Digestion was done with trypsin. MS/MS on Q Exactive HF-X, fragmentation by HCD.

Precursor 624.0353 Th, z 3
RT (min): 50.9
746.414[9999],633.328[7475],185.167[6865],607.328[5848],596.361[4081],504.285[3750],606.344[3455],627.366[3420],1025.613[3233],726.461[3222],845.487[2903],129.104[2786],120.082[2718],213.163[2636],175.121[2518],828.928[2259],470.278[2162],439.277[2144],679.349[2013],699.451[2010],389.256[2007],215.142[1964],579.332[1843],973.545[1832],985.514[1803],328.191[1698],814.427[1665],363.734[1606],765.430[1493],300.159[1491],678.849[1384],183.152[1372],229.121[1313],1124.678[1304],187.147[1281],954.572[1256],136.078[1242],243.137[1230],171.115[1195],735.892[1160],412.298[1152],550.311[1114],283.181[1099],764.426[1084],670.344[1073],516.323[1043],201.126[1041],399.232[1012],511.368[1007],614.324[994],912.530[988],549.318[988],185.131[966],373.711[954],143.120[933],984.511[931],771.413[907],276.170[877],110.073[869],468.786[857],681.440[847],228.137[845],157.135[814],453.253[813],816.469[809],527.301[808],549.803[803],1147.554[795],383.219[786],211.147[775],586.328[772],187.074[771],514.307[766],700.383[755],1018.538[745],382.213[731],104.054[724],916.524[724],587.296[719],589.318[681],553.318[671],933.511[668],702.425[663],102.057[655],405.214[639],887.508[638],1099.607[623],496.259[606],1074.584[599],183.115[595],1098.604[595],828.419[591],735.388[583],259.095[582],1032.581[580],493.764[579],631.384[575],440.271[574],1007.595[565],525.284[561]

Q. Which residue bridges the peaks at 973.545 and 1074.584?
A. Gap of 101.039 observed, consistent with residue mass 101.048 for threonine (T).

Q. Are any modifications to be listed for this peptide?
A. Nope.

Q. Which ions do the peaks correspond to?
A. 102.057 imm(E); 175.121 y1; 228.137 int GAV; 276.170 y2; 373.711 y6^2+; 389.256 y3; 412.298 b4; 440.271 b9-H2O^2+; 468.786 b10-H2O^2+; 504.285 y4; 511.368 b5; 586.328 y11^2+; 633.328 y5; 681.440 b7-H2O; 699.451 b7; 746.414 y6; 845.487 y7; 916.524 y8; 954.572 b10; 973.545 y9; 1007.595 b11-H2O; 1025.613 b11; 1074.584 y10; 1124.678 b12

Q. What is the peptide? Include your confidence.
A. KIAVVTSPTGAVIEDITR, 99%
Looks chimeric with: VLDAIEELGYHPNAVAR, charge 3, m/z 623.00; its peaks: 213.163 b2; 328.191 b3; 399.232 b4; 627.366 y6; 764.426 y7; 984.511 y9